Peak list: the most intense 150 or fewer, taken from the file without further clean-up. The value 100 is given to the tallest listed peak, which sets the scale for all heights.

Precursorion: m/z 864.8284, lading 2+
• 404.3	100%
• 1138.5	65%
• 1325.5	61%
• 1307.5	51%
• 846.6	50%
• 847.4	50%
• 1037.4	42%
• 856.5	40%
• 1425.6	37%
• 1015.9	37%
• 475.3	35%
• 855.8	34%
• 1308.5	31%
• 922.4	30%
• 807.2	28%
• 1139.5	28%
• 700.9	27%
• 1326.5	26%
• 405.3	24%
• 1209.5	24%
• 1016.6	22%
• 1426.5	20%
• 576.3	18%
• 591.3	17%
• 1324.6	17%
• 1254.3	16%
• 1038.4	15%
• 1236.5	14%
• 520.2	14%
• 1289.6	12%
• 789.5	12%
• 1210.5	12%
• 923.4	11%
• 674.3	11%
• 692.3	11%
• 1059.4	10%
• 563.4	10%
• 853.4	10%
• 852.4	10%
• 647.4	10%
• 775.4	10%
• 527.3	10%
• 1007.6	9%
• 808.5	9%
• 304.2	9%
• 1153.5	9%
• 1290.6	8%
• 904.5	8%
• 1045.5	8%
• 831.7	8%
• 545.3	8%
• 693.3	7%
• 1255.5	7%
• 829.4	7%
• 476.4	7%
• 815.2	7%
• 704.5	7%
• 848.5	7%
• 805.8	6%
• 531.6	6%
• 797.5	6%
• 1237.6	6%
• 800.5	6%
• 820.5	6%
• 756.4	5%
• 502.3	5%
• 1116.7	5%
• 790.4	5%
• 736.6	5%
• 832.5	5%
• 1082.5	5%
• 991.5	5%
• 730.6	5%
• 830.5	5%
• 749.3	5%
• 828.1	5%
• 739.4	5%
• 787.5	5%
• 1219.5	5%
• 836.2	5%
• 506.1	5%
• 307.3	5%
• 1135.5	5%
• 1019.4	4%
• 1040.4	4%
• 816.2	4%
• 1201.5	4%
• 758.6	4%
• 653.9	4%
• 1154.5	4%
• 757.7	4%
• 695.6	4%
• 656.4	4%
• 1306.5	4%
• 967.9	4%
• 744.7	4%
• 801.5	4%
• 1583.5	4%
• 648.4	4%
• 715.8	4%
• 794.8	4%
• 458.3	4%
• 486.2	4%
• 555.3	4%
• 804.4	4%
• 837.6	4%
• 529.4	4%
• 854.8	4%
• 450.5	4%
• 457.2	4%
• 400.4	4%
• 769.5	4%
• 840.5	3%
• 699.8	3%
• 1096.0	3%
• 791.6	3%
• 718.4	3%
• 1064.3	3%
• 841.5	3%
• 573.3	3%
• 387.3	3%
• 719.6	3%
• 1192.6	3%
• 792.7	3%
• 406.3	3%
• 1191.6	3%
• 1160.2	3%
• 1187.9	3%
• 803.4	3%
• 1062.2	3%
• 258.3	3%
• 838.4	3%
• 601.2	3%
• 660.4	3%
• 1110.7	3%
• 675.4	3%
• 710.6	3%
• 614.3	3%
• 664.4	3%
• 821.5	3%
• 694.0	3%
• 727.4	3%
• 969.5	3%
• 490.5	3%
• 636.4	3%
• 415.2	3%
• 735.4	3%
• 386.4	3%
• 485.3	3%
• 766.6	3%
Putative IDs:
1. C(cam)E(me)TDATDDC(cam)ATAPC(cam)K (90%)
Cleavages seen: 11 of 14
Marked peaks: 307.3: y2, 404.3: y3, 475.3: y4, 576.3: y5, 647.4: y6, 922.4: y8, 1037.4: y9, 1138.5: y10, 1209.5: y11, 1324.6: y12, 1425.6: y13, 304.2: b2, 520.2: b4, 591.3: b5, 692.3: b6, 1153.5: b10, 1254.3: b11, 1325.5: b12, 457.2: y4-H2O, 458.3: y4-NH3, 1019.4: y9-H2O, 1191.6: y11-H2O, 1306.5: y12-H2O, 573.3: b5-H2O, 674.3: b6-H2O, 1064.3: b9-H2O, 1236.5: b11-H2O, 664.4: a6, 789.5: y7-H2O or b7-H2O, 807.2: b7 or y7, 1307.5: b12-H2O or y12-NH3, 855.8: precursor-H2O++, 476.4: y4 iso1, 648.4: y6 iso1, 675.4: b6-H2O iso1, 923.4: y8 iso1, 1038.4: y9 iso1, 1139.5: y10 iso1, 1154.5: b10 iso1, 1210.5: y11 iso1, 1237.6: b11-H2O iso1, 1255.5: b11 iso1, 1326.5: b12 iso1, 1426.5: y13 iso1

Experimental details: The specimen is from Magallana gigas. Recorded for this sample: material: gill mitochondria; extract: phosphoprotein-enriched mitochondrial proteins. Cleaved with trypsin. Fragmented using CID. Fragment m/z values are accurate only to about 0.5.